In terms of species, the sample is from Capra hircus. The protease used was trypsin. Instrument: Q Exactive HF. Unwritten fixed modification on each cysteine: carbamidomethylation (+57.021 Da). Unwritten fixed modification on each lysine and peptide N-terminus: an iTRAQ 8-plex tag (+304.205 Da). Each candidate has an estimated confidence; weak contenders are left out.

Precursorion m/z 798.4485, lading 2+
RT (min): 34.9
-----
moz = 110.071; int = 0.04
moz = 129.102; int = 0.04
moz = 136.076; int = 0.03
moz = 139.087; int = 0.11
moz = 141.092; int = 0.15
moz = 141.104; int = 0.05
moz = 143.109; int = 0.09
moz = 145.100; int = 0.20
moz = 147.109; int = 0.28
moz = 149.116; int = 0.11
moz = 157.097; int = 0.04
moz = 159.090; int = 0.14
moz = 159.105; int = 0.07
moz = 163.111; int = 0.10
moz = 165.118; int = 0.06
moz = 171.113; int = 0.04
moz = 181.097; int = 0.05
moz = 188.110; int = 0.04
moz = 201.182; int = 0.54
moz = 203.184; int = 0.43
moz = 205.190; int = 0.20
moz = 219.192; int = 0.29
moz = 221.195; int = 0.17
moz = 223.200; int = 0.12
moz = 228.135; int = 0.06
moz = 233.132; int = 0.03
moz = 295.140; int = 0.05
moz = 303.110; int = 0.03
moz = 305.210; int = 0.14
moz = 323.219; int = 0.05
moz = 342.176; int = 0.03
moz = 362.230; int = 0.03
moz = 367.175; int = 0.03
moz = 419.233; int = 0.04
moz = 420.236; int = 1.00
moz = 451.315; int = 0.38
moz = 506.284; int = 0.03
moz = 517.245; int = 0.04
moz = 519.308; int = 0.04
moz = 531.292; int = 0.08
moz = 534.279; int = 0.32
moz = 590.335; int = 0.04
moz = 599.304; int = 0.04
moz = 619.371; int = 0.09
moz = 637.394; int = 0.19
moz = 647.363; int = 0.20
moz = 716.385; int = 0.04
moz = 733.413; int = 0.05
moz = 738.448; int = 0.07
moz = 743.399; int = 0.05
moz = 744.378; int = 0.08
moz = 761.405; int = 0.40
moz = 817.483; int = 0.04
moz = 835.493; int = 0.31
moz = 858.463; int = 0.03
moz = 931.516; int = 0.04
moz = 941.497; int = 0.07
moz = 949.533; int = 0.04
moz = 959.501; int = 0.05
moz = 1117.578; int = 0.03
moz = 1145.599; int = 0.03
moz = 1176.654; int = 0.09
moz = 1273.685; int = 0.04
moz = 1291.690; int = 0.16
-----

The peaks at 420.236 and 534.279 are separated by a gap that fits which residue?
It works out to 114.043, which fits asparagine (N) (residue mass 114.043).

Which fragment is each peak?
451.315  y1 +K
637.394  y2 +W
738.448  y3 +T
835.493  y4 +P
949.533  y5 +N
1176.654  y7 +NL
420.236  b1 +N[+0.9840]
534.279  b2 +N
647.363  b3 +L
761.405  b4 +N
858.463  b5 +P
959.501  b6 +T
1145.599  b7 +W
817.483  y4-H2O
931.516  y5-H2O
517.245  b2-NH3
743.399  b4-H2O
744.378  b4-NH3
941.497  b6-H2O
506.284  a2
619.371  a3
733.413  a4
228.135  internal NL
342.176  internal NLN
159.090  imm. W
305.210  tag ion

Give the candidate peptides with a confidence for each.
1) N[+0.9840]NLNPTWK - 0.99